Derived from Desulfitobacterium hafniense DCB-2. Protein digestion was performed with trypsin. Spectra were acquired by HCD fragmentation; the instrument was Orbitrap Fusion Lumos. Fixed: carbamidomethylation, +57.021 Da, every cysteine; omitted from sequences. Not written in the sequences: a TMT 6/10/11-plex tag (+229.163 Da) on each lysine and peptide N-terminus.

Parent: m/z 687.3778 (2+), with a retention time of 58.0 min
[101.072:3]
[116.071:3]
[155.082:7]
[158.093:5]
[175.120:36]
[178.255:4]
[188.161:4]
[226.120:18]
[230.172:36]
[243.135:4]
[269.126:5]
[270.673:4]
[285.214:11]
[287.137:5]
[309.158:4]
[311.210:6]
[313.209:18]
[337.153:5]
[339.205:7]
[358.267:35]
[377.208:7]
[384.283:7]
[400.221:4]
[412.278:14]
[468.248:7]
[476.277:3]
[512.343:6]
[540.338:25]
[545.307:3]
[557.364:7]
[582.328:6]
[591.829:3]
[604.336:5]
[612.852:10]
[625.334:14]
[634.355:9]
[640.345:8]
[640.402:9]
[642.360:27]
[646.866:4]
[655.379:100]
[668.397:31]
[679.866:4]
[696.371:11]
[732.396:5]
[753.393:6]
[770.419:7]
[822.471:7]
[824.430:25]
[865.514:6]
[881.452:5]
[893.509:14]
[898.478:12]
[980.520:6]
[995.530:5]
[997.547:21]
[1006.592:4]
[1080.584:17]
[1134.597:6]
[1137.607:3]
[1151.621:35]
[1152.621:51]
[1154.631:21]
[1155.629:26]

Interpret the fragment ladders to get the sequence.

The neutral mass is 1372.741 Da for the 2+ precursor at m/z 687.3778.

We read the y series from the C-terminus, starting from water plus a proton (19.018):
y1 175.120: +156.102 = R
y ion 545.307: +370.187 = a stretch that the mass alone does not identify
y ion 642.360: +97.053 = P
y ion 770.419: +128.059 = Q
y ion 898.478: +128.059 = Q
y ion 997.547: +99.069 = V
How far from the last y ion to MH+? 376.20 = M(+15.99) with the terminal +229.16

b fragments, read from the N-terminus, starting with one proton (1.007):
b1 377.208: +376.201 = M(+15.99) with the terminal +229.16
b2 476.277: +99.069 = V
b3 604.336: +128.059 = Q
b4 732.396: +128.060 = Q

From these steps alone: M(+15.99)VQQP[370.187]R.

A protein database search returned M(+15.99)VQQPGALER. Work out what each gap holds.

The gap of 370.187 is GALE, calculated 370.185.
The peptide's calculated mass is 1372.734 Da.

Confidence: firm
Explained peaks: 101.07 = immonium Q, 158.09 = y1-17, 175.12 = y1, 226.12 = int. PGA, 230.17 = intact tag, 287.14 = y2-17, 339.21 = int. PGAL, 377.21 = b1, 400.22 = y3-17, 412.28 = b2-64, 468.25 = int. PGALE, 476.28 = b2, 540.34 = b3-64, 545.31 = y5, 604.34 = b3, 625.33 = y6-17, 642.36 = y6, 655.38 = p-64(2+), 668.40 = b4-64, 732.40 = b4, 753.39 = y7-17, 770.42 = y7, 822.47 = b6-64, 881.45 = y8-17, 893.51 = b7-64, 898.48 = y8, 980.52 = y9-17, 997.55 = y9, 1006.59 = b8-64